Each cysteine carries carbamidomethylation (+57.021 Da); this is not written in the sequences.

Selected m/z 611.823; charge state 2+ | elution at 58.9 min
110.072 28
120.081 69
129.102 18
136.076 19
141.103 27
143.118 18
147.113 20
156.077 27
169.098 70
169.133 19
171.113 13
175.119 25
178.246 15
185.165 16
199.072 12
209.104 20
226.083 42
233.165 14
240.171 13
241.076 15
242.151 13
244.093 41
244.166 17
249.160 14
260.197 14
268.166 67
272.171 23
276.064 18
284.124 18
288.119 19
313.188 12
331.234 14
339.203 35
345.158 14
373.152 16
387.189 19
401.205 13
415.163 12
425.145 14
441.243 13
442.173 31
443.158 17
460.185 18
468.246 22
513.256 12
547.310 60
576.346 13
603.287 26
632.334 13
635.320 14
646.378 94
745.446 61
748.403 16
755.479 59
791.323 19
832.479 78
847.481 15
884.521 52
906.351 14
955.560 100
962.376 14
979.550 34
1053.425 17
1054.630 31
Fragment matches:
- 147.113: y_1 +K
- 260.197: y_2 +I
- 331.234: y_3 +A
- 547.310: y_5 +SE
- 646.378: y_6 +V
- 745.446: y_7 +V
- 832.479: y_8 +S
- 979.550: y_9 +F
- 244.093: b_2 +EN
- 129.102: y_1-H2O
- 226.083: b_2-H2O
- 373.152: b_3-H2O
- 460.185: b_4-H2O
- 288.119: internal SEA
- 387.189: internal VSEA
- 401.205: internal SEAI
- 120.081: imm F
Top hit: ENFSVVSEAIK
Confidence: near certain, 99%
Monoisotopic mass: 1221.6241 Da; Backbone bonds with an ion: 8 of 10; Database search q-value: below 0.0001; Neutral mass: 1221.631 Da; Stretches of unproven order: E1-N2, S7-E8

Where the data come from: The analysed material came from Moorella thermoacetica ATCC 39073. Sample conditions: strain: ATCC 39073. Protease: trypsin. Mass spectrometer: Orbitrap Fusion Lumos. Fragmentation method: HCD.